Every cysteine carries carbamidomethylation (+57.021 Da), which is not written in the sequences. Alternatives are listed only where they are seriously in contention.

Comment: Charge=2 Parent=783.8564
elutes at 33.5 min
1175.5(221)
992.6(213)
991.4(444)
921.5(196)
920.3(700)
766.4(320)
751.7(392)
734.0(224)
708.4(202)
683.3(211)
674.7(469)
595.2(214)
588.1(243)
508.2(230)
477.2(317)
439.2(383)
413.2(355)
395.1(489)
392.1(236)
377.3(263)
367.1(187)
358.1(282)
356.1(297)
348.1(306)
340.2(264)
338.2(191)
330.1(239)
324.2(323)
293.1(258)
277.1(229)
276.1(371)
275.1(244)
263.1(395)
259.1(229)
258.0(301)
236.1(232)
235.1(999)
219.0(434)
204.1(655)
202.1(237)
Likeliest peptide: AM[+15.9949]EEVAPDLSMTEK, probability 0.99
Molecular formula: C64H107N15O26S2; Theoretical neutral mass: 1565.6953 Da; Cleavages seen: 10 of 13; From protein: Uncharacterized oxidoreductase YqkF (yqkF, P54569); Residues: 235-248; Species: Bacillus subtilis; Residues the ladder does not order: A1-M2, P7-D8, E13-K14
Ion assignments: b2 219.0, y2 276.1, b3-H2O 330.1, b3 348.1, y3 377.3, b4 477.2, y4 508.2, y5 595.2, y12^2 674.7, y6 708.4, y8 920.3, y8 13C 921.5, y9 991.4, y9 13C 992.6

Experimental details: Biological source: Bacillus subtilis subsp. subtilis NCIB 3610 = ATCC 6051 = DSM 10. For digestion, trypsin was used. Fragmented using HCD. The fragment scans are low resolution (about ±0.5 m/z).